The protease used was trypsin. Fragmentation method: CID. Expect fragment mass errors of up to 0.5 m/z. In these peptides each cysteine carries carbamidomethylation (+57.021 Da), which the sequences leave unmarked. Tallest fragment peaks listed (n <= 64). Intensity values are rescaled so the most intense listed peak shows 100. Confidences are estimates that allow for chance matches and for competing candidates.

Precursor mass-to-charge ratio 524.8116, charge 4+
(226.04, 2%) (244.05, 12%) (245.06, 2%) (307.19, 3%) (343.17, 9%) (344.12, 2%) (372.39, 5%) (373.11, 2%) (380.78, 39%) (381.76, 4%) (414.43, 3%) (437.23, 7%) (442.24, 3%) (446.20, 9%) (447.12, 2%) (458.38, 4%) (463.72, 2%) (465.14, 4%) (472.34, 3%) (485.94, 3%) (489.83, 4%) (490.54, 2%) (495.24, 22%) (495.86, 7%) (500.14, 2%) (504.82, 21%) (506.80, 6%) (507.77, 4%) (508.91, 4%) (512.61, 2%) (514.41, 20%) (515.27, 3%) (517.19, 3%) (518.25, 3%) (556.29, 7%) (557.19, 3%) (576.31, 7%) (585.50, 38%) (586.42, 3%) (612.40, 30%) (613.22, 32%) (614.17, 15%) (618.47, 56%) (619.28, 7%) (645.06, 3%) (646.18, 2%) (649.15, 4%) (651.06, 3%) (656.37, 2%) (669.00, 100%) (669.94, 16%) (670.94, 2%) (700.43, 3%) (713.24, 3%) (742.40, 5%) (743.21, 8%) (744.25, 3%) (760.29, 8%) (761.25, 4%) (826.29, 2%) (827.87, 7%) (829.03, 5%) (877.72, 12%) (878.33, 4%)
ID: IGDKDVGRIVIGLFGNVVPK, high, 99%
Mods: none; Molecular formula: C96H162N26O26; Error: +0.9 ppm; Share of listed intensity explained: 69%; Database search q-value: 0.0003; Stretches of unproven order: I1-G12, P19-K20
Peak identities: {"669.00": "b13^2", "618.47": "b18^3", "380.78": "y7^2", "585.50": "b17^3", "613.22": "y6", "612.40": "b12^2", "495.24": "b14^3", "514.41": "b15^3", "614.17": "y6 isotope", "244.05": "y2", "877.72": "b17^2", "446.20": "b13^3", "343.17": "y3", "760.29": "y7", "556.29": "y5", "827.87": "b16^2", "761.25": "y7 isotope", "557.19": "y5 isotope", "442.24": "y4", "226.04": "y2-H2O"}